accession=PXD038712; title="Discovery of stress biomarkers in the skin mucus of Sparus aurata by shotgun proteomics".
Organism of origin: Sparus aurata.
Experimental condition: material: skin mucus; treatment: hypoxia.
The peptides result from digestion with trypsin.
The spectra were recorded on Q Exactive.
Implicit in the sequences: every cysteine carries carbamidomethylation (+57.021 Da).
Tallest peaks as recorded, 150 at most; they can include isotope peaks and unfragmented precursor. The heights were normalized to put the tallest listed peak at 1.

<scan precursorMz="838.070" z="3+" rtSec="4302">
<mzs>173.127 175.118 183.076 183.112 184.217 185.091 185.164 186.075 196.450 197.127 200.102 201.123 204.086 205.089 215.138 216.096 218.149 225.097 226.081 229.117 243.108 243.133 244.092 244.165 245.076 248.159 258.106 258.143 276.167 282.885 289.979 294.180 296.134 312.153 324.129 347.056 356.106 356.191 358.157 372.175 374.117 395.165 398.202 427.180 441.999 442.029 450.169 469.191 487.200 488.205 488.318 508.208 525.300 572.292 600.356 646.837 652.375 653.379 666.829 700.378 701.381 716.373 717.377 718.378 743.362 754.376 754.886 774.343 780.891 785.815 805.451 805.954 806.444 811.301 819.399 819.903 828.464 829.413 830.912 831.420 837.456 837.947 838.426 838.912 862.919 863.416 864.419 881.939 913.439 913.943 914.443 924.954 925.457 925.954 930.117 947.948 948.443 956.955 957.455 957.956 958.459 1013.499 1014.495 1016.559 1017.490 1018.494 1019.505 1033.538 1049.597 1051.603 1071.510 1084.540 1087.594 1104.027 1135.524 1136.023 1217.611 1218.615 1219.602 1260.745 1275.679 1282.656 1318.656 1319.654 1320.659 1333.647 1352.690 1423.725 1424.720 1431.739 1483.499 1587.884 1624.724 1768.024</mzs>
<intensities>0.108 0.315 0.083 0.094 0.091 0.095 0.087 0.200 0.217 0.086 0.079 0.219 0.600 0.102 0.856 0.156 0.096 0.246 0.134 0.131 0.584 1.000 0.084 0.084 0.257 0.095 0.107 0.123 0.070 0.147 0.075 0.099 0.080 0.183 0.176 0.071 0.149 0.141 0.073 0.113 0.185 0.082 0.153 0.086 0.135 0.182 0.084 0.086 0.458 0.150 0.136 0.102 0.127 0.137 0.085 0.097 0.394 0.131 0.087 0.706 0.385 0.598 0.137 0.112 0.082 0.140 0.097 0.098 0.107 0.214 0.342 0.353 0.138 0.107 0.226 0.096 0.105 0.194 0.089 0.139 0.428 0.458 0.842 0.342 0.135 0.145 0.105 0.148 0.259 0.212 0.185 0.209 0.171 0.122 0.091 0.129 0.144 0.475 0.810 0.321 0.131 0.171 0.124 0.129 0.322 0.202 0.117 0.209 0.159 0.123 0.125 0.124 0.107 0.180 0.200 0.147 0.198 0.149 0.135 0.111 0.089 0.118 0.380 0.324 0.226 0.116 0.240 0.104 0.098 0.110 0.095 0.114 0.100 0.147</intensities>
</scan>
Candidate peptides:
- LEEDISTSM[Oxidation]TNSTATSKPPVTMR [almost certain]
Chemical formula: C102H174N28O41S2 | Theoretical neutral mass: 2511.1833 Da | Matched intensity: 37% | Backbone bonds with an ion: 14 of 22 | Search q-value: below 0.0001 | Source protein: Poly(rC) binding protein 2 (LOC115584729, A0A671WDK8) | Position in protein: 73-95 | Neutral mass: 2511.188 Da
Explained peaks: y1 = 175.118, y6 = 700.378, y7 = 828.464, y9 = 1016.559, y10 = 1087.594, y12 = 1275.679, y15++ = 819.399, y16++ = 862.919, y17++ = 913.439, y18++ = 956.955, y19++ = 1013.499, y21++ = 1135.524, b2 = 243.133, b3 = 372.175, b4 = 487.200, b21++ = 1104.027, y16-CH4SO++ = 830.912, y18-CH4SO++ = 924.954, y18-H2O++ = 947.948, b4-H2O = 469.191, a2 = 215.138, PPV internal = 294.180, EED-H2O internal = 356.106, EDI internal = 358.157, EED internal = 374.117, b4 M+1 = 488.205, y6 M+1 = 701.381, y15++ M+1 = 819.903, y16-CH4SO++ M+1 = 831.420, y16++ M+1 = 863.416, y17++ M+1 = 913.943, y17++ M+2 = 914.443, y18-CH4SO++ M+1 = 925.457, y18-CH4SO++ M+2 = 925.954, y18-H2O++ M+1 = 948.443, y18++ M+1 = 957.455, y18++ M+2 = 957.956, y18++ M+3 = 958.459, y21++ M+1 = 1136.023